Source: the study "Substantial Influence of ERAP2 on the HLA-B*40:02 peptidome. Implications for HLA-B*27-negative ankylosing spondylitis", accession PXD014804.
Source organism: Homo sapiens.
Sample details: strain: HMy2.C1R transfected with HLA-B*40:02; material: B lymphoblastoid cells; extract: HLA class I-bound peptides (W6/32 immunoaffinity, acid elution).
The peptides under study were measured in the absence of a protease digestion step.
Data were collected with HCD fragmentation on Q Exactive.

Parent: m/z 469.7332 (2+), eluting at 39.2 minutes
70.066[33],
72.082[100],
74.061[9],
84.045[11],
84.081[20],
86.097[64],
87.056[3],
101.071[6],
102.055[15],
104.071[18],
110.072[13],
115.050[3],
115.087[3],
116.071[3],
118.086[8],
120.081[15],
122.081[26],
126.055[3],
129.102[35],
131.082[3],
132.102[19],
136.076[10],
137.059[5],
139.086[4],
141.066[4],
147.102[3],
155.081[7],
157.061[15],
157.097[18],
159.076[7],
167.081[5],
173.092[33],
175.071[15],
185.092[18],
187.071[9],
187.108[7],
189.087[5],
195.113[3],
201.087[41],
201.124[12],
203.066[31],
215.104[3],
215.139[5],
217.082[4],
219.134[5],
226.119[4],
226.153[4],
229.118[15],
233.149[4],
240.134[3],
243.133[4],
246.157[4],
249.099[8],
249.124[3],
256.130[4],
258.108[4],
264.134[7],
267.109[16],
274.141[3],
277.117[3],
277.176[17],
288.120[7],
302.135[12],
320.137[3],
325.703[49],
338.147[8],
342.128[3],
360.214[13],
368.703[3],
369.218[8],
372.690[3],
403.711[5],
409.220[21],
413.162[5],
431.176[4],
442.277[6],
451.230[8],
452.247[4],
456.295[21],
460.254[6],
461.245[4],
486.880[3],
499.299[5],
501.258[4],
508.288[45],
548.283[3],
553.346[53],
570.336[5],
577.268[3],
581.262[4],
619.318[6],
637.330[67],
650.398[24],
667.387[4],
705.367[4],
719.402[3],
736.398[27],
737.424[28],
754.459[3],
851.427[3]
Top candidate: SDVEVYRA
Reliability: 0.99
Mods: none
Monoisotopic mass: 937.4505 Da
Precursor error: +1.4 ppm
Explained intensity: 30%
Source protein: HLA class II histocompatibility antigen, DQ beta 1 chain (HLA-DQB1, P01920)
Organism: Homo sapiens
Measured neutral mass: 937.452 Da
Stretches of unproven order: R7-A8
Fragment matches:
- 72.082: immonium V
- 84.045: immonium E-H2O
- 102.055: immonium E
- 136.076: immonium Y
- 175.071: a2
- 203.066: b2
- 246.157: y2
- 274.141: a3
- 302.135: b3
- 368.703: y6++
- 409.220: y3
- 431.176: b4
- 508.288: y4
- 548.283: int EVYR
- 619.318: y5-H2O
- 637.330: y5
- 736.398: y6
- 851.427: y7